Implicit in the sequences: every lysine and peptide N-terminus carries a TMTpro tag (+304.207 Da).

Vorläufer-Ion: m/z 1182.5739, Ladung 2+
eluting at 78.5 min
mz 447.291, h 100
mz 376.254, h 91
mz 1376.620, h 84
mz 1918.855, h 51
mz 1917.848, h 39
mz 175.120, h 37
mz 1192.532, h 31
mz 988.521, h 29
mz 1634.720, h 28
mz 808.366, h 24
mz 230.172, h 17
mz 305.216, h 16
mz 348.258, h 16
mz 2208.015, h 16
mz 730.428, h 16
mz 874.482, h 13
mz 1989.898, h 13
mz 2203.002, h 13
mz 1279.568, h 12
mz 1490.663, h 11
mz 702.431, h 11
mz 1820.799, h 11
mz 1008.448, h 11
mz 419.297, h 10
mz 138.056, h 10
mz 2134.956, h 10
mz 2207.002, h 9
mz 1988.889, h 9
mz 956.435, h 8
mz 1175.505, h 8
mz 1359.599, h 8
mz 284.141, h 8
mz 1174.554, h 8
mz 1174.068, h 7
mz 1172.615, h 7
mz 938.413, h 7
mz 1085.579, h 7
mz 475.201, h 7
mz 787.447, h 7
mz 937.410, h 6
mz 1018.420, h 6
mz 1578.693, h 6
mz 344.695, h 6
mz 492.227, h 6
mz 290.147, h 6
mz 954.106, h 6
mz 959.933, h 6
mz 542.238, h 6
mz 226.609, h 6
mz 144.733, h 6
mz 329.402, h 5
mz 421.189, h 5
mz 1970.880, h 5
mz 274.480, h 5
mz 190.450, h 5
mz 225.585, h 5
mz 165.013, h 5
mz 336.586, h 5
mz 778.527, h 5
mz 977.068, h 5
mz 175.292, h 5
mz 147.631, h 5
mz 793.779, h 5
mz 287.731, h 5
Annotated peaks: y1 at 175.120 | y2 at 290.147 | y3 at 421.189 | y4 at 492.227 | y7 at 808.366 | y8 at 937.410 | y9 at 1008.448 | y11 at 1192.532 | y12 at 1279.568 | y13 at 1376.620 | y14 at 1490.663 | y16 at 1634.720 | y17 at 1820.799 | y18 at 1917.848 | y19 at 1988.889 | b1 at 376.254 | b2 at 447.291 | b4 at 730.428 | b5 at 787.447 | b6 at 874.482 | b7 at 988.521 | b8 at 1085.579 | b9 at 1172.615 | y4-NH3 at 475.201 | y11-NH3 at 1175.505 | y13-NH3 at 1359.599 | y19-H2O at 1970.880 | a1 at 348.258 | a2 at 419.297 | a4 at 702.431 | precursor-NH3(2+) at 1174.068 | int(PW) at 284.141 | int(PWGSN) at 542.238 | whole tag at 305.216 | y8+i at 938.413 | y18+i at 1918.855 | y19+i at 1989.898
Interpretation: AAPWGSNPSPSAESTQAMDR
Match confidence: 99%
Modified residues: only the fixed ones
Formula: C93[13C]7H155N27[15N]2O35S
Precursor error: +8.3 ppm
Bond coverage: 16 of 19
Protein match: Dedicator of cytokinesis protein 7 (Dock7, Q8R1A4)
Measured neutral mass: 2363.133 Da
Order not shown by the fragments: P10-S11, S14-Q16

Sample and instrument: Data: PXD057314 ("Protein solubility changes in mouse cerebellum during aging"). Sampled organism(s): Mus musculus. Sample details: run type: fraction series; material: cerebellum; fraction: 64. Digested with trypsin. Instrument and fragmentation method: Orbitrap Exploris 480, HCD.